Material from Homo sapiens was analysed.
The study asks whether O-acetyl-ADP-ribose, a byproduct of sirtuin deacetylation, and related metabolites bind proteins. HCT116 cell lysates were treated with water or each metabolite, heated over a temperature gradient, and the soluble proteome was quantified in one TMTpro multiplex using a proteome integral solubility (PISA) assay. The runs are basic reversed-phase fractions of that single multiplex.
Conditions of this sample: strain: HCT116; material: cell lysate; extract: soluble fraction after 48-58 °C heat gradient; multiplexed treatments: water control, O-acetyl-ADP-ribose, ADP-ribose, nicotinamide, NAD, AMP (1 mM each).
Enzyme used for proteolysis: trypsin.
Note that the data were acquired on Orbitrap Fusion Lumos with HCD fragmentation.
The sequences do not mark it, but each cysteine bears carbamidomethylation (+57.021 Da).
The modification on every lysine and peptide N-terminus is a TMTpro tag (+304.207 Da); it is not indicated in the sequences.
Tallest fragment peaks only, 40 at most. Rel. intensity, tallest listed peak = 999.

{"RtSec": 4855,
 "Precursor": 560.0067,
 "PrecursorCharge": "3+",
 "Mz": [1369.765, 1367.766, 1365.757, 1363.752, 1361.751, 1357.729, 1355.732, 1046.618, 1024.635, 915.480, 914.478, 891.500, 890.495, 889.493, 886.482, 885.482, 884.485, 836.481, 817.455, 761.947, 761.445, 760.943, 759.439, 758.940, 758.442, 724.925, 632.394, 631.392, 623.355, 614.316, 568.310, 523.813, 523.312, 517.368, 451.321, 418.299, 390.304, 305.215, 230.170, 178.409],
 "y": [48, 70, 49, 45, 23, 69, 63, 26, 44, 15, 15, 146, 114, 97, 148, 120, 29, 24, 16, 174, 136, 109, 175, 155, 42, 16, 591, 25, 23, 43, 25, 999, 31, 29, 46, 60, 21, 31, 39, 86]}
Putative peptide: not identified